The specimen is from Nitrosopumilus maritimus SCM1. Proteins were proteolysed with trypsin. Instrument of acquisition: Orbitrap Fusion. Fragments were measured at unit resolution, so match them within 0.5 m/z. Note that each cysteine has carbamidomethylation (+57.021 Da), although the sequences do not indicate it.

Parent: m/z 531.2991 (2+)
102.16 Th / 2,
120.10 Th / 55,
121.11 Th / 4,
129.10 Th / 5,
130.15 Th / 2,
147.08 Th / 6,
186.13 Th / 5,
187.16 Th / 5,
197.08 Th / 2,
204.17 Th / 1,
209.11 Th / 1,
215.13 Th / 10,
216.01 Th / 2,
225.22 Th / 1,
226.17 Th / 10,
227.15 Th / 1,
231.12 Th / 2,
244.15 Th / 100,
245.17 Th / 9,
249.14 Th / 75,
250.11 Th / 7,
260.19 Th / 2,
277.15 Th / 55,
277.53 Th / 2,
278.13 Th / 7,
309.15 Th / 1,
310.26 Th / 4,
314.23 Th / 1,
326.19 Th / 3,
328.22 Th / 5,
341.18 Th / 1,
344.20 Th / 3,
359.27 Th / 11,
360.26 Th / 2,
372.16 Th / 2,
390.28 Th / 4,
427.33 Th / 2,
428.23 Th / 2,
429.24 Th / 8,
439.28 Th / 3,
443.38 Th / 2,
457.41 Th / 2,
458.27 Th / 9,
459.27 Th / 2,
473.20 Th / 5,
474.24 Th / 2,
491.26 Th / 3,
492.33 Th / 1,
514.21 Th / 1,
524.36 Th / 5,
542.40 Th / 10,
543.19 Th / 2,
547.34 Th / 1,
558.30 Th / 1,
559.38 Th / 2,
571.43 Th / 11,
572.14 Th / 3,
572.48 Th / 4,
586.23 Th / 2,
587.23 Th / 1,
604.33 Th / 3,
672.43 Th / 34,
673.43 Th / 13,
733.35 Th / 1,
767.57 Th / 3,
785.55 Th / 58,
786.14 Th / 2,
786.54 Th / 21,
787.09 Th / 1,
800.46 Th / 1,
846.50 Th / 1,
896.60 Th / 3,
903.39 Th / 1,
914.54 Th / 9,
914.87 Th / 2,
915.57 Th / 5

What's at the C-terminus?
Lysine, symbol K.

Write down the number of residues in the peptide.
Peptide length = 9 residues.

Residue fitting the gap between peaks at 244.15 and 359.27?
Gap 115.12: aspartate (D), residue mass 115.03.

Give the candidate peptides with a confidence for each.
FELTLVDPK
Estimated confidence: 99%

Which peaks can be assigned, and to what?
y1 (147.08) | y2 (244.15) | y3 (359.27) | y4 (458.27) | y5 (571.43) | y6 (672.43) | y7 (785.55) | y8 (914.54) | b2 (277.15) | b3 (390.28) | b4 (491.26) | b5 (604.33) | y1-H2O (129.10) | y2-H2O (226.17) | y7-H2O (767.57) | y8-H2O (896.60) | b4-H2O (473.20) | a2 (249.14) | y3 M+1 (360.26) | y4 M+1 (459.27) | b4-H2O M+1 (474.24) | b4 M+1 (492.33) | y6 M+1 (673.43)